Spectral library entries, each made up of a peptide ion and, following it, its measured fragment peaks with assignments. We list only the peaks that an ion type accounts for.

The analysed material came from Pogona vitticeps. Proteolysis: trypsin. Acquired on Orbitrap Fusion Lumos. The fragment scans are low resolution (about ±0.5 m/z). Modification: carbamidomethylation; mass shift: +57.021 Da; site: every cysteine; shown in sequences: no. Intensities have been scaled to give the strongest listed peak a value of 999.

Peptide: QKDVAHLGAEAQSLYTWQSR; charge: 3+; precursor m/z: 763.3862
  [840.5, 999] (y6)
  [1040.6, 791] (y8)
  [677.4, 539] (y5)
  [953.5, 403] (y7)
  [576.3, 332] (y4)
  [1168.6, 316] (y9)
  [1496.7, 215] (y13)
  [1239.6, 213] (y10)
  [615.9, 182] (b12-H2O++)
  [903.5, 153] (b9-NH3)
  [775.5, 152] (b7-NH3)
  [1151.6, 125] (y9-NH3)
  [1080.7, 121] (y19++)
  [1120.6, 121] (b11)
  [662.4, 119] (b6-NH3)
  [1368.7, 115] (y11)
  [659.3, 114] (y5-H2O or b13-H2O++)
  [1022.6, 114] (y8-H2O)
  [668.6, 111] (b13++)
  [792.5, 111] (b7)
  [1048.5, 96] (b19-H2O++)
  [909.7, 96] (y16++)
Estimated confidence: 99%

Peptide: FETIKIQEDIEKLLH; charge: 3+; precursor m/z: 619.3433
  [790.8, 999] (y13++)
  [683.7, 512] (y11++)
  [249.3, 497] (a2)
  [855.3, 418] (y14++)
  [277.3, 337] (b2)
  [156.3, 306] (y1)
  [740.3, 255] (y12++)
  [1124.6, 250] (y9)
  [1237.7, 250] (y10)
  [613.7, 249] (prec-H2O+++)
  [639.5, 226] (y5)
  [1104.6, 217] (b9)
  [996.5, 180] (y8)
  [846.2, 179] (y14-H2O++)
  [867.5, 150] (y7)
  [527.5, 149] (y13+++)
  [510.4, 148] (y4)
  [781.7, 148] (y13-H2O++)
  [1107.6, 141] (y9-NH3)
  [378.3, 138] (b3)
  [752.6, 131] (y6)
  [269.4, 124] (y2)
  [794.4, 114] (b13++)
  [732.4, 104] (b6)
  [382.4, 94] (y3)
  [1365.8, 90] (y11)
  [376.9, 85] (y6++)
  [1346.7, 78] (b11)
  [473.4, 77] (b4-H2O)
  [785.4, 77] (b13-H2O++)
  [360.3, 76] (b3-H2O)
  [434.4, 74] (y7++)
Estimated confidence: 99%

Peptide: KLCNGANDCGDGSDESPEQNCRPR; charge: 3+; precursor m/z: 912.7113
  [1248.2, 999] (y22++)
  [766.5, 693] (y13++)
  [889.3, 567] (b17++)
  [1111.1, 546] (y20++)
  [1304.9, 542] (y23++)
  [1168.2, 503] (y21++)
  [932.6, 472] (y16++)
  [636.9, 461] (y10++)
  [1082.7, 321] (y19++)
  [1047.3, 284] (y18++)
  [873.4, 271] (b8)
  [1205.5, 266] (b11)
  [572.4, 174] (y9++)
  [1464.6, 172] (b14)
  [758.3, 171] (b7)
  [779.2, 149] (y21+++)
  [840.8, 130] (b16++)
  [415.8, 112] (y6++)
Estimated confidence: 99%